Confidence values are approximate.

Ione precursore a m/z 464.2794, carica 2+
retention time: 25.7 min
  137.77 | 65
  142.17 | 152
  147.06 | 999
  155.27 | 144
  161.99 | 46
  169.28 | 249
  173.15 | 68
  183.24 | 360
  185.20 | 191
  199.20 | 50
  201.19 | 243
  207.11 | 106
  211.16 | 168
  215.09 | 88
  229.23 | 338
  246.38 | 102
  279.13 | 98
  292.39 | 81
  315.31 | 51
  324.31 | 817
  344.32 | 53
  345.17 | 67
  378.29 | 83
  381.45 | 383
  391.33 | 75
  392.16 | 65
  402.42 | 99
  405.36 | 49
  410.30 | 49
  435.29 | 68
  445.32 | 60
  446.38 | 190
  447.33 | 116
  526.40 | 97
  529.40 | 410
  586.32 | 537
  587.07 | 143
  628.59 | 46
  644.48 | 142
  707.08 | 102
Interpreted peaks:
y1	147.06
a2	201.19
b2-H2O	211.16
b2	229.23
y2	246.38
b3-H2O	324.31
y3	345.17
y5	529.40
y6	586.32
Leading candidate: EVLGPSVVK
Confidence: 0.99
Formula: C42H74N10O13
Theoretical neutral mass: 926.5437 Da
From protein: IQ domain-containing protein N (Iqcn, A0A1D5RMD1)
Observed mass: 926.544 Da

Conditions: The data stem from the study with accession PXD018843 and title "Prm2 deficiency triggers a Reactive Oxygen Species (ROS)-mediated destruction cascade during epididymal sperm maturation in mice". The sample was taken from Mus musculus. The protein sample was treated with trypsin for digestion. Spectra were acquired by CID fragmentation; the instrument was LTQ Orbitrap Elite. Expect fragment mass errors of up to 0.5 m/z.